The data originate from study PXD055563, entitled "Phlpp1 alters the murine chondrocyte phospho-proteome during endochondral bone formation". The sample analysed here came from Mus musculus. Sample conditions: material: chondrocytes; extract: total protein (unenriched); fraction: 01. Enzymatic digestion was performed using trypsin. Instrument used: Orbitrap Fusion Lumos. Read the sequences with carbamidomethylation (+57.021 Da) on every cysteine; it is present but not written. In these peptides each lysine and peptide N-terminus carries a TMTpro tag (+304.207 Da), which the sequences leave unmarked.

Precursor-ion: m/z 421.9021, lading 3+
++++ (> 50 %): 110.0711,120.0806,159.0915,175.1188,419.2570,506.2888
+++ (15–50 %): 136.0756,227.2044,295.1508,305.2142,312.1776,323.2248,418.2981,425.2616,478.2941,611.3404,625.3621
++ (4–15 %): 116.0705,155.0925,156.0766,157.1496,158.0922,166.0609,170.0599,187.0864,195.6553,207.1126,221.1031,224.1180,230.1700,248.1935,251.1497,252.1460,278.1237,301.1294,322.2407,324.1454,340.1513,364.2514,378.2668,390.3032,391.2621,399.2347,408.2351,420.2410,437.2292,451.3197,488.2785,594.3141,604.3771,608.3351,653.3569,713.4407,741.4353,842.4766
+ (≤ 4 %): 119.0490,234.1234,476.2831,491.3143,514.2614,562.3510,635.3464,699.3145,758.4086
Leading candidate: NSFWIHR 99%
Elemental formula: C53[13C]7H87N15[15N]2O13 | Precursor error: -0.0 ppm | Matched intensity: 68% | Protein's organism: Mus musculus
Matched peaks:
110.07: imm. H
120.08: imm. F
158.09: y1-NH3
159.09: imm. W
175.12: y1
251.15: int(IH)
295.15: y2-NH3
305.21: intact tag
312.18: y2
391.26: a1
408.24: y3-NH3
419.26: b1
425.26: y3
437.23: int(WIH)
478.29: a2
488.28: b2-H2O
506.29: b2
594.31: y4-NH3
611.34: y4
625.36: a3
635.35: b3-H2O
653.36: b3
758.41: y5